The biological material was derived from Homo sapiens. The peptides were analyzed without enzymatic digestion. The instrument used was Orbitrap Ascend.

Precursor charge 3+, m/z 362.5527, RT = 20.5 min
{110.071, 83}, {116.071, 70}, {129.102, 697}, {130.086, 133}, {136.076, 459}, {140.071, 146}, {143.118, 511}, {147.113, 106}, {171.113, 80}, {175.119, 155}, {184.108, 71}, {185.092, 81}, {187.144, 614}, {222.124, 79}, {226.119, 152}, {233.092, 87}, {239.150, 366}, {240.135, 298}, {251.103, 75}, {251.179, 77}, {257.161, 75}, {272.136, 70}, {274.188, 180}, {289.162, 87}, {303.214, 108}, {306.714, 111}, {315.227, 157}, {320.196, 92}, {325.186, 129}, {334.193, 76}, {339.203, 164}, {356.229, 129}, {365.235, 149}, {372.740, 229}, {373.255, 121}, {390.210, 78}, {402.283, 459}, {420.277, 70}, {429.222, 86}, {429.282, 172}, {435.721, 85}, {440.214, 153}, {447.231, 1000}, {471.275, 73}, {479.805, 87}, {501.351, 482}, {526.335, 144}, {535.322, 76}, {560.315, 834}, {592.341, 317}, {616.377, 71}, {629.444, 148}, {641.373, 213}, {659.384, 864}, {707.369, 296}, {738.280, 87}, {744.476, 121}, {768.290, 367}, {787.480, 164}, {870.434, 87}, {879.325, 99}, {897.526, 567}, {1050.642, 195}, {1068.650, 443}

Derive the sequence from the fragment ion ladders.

From precursor m/z 362.5527 and charge 3+, the neutral mass comes to 1084.636 Da.

y ions in order from the C-terminus, measured from water plus a proton (19.018):
y1 175.119: +156.101 = R
y2 289.162: +114.043 = N
y3 390.210: +101.048 = T
y4 447.231: +57.021 = G
y5 560.315: +113.084 = L/I
y6 659.384: +99.069 = V
y7 787.480: +128.096 = K
Delta (MH+ - last y): 298.16 = a gap that this step does not resolve

b ladder as read from the N-terminus, with a proton (1.007) as the base:
b2 171.113: +170.106 = perhaps A + V, or G + L/I (order unknown)
b? 526.335: +355.222 = a gap that this step does not resolve

Between the cleavages of b 171.113 and y 787.480, by the precursor mass: 128.06 = Q

Combined: <170.106>QKVLGTNR. These steps give only the mass of each gap. Mass does not tell L from I, so L stands for either.

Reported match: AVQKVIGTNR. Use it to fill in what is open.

AV weighs 170.106, for the gap of 170.106.
Calculated mass 1084.635 Da; observed 1084.636 Da.

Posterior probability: 99%
Annotation:
143.12  a2
171.11  b2
175.12  y1
272.14  y2-NH3
289.16  y2
356.23  internal VQK
390.21  y3
429.22  y4-H2O
447.23  y4
526.34  b5
560.32  y5
641.37  y6-H2O
659.38  y6
787.48  y7
897.53  y8-H2O
Probably co-isolated: QTLDKVVRK (3+, m/z 362.89): y1 147.11, y2 303.21, y3 402.28, y4 501.35, y5 629.44, y6 744.48